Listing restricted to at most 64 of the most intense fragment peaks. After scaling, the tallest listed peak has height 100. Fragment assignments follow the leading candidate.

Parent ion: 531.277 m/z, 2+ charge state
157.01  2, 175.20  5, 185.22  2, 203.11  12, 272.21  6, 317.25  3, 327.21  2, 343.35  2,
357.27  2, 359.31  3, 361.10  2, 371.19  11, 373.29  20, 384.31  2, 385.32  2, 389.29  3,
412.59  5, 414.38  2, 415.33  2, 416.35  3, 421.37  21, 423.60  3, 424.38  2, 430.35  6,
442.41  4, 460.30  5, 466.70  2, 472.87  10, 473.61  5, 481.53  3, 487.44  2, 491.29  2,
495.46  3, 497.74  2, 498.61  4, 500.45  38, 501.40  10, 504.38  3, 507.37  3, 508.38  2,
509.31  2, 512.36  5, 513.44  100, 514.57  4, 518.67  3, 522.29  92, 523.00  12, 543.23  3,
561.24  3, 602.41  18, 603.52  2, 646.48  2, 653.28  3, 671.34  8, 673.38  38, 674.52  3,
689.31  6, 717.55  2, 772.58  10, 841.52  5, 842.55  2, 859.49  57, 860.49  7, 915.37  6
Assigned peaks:
373.29 y_3+ +PEK
602.41 y_5+ +TQ
673.38 y_6+ +A
772.58 y_7+ +V
859.49 y_8+ +S
430.35 y_8++
203.11 b_2+ +TT
389.29 b_4+ +SV
460.30 b_5+ +A
561.24 b_6+ +T
689.31 b_7+ +Q
915.37 b_9+ +PE
841.52 y_8-H2O+
421.37 y_8-H2O++
272.21 b_3-H2O+
371.19 b_4-H2O+
543.23 b_6-H2O+
671.34 b_7-H2O+
175.20 a_2+
522.29 prec-H2O++
603.52 y_5+ isotope
674.52 y_6+ isotope
860.49 y_8+ isotope
Rank 1: TTSVATQPEK
Match confidence: high, 99%
Modifications: none
Measured neutral mass: 1060.539 Da
Order not fixed by the main ion series: P8-E9

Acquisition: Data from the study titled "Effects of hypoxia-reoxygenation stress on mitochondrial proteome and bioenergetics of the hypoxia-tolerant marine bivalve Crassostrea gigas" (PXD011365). organism=Magallana gigas. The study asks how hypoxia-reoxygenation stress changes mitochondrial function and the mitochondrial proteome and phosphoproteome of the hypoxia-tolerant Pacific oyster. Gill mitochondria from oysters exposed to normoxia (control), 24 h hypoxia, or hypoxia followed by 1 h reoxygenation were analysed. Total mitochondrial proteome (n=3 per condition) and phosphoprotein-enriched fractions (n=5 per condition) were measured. For digestion, trypsin was used. MS2 fragmentation method: CID. Low-resolution MS/MS; allow 0.5 m/z on fragment masses.